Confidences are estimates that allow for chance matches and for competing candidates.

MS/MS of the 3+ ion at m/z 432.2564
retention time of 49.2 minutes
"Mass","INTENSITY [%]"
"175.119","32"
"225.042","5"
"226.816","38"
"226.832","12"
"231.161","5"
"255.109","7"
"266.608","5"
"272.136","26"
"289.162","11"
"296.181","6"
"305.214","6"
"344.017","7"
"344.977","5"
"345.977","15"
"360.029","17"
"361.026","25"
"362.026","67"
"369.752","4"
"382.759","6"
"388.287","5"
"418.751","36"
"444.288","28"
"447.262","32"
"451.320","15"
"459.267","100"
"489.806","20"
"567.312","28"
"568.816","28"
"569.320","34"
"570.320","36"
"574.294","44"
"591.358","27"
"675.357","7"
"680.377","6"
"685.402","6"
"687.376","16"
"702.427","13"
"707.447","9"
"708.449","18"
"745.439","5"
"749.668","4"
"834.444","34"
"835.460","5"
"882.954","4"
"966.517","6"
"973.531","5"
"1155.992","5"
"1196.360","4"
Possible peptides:
#1 [TMTpro]-RFIDGINR: likely, 65%
#2 [TMTpro]-RFIDGLNR: long shot, 35%
The sequence fits with Ile and with Leu.
Neutral mass: 1293.747 Da
Fragment ions (first sequence): 175.119 = y1 | 289.162 = y2 | 459.267 = y4 | 574.294 = y5 | 687.376 = y6 | 834.444 = y7 | 231.161 = b1^2 | 418.751 = b4^2 | 447.262 = b5^2 | 272.136 = y2-NH3 | 591.358 = b2-NH3 | 296.181 = b2-NH3^2 | 305.214 = cleaved tag

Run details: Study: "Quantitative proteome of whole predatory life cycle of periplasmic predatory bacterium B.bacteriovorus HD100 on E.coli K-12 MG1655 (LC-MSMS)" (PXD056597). Biological source: Bdellovibrio bacteriovorus HD100. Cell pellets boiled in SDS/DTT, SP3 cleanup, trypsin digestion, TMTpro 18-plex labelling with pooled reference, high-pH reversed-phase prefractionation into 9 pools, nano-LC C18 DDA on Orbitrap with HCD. Protease used: trypsin. Recorded on Orbitrap Fusion Lumos.